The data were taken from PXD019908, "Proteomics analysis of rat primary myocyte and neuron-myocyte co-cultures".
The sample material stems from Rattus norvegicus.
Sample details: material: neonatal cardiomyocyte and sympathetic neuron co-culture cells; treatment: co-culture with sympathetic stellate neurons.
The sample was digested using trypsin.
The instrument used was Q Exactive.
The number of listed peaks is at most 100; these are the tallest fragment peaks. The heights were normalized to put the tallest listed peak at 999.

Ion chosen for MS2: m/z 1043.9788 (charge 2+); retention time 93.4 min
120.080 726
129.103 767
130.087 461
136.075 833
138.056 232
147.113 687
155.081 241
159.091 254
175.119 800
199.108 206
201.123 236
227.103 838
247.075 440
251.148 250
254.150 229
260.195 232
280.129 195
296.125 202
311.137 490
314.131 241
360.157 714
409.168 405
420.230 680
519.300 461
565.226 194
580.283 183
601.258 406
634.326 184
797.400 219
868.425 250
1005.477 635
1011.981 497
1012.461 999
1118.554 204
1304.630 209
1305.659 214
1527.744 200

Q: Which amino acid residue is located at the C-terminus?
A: Lysine (K)

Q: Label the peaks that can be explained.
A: 147.113 (y1+ +K) | 260.195 (y2+ +L) | 420.230 (y3+ +C[Carbamidomethyl]) | 519.300 (y4+ +V) | 634.326 (y5+ +D) | 797.400 (y6+ +Y) | 868.425 (y7+ +A) | 1005.477 (y8+ +H) | 1118.554 (y9+ +L) | 1304.630 (y10+ +W) | 280.129 (b3+ +[Gln->pyro-Glu]-QAP) | 409.168 (b4+ +E) | 129.103 (y1-H2O+) | 130.087 (y1-NH3+) | 565.226 (b6-H2O+) | 601.258 (b11-H2O++) | 155.081 (a2+) | 199.108 (internal-PE-CO) | 227.103 (internal-PE) | 251.148 (internal-LH) | 136.075 (imm Y) | 159.091 (imm W)

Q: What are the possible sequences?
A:
1. [Gln->pyro-Glu]-QAPESSAEWLHAYDVC[Carbamidomethyl]LK - 0.99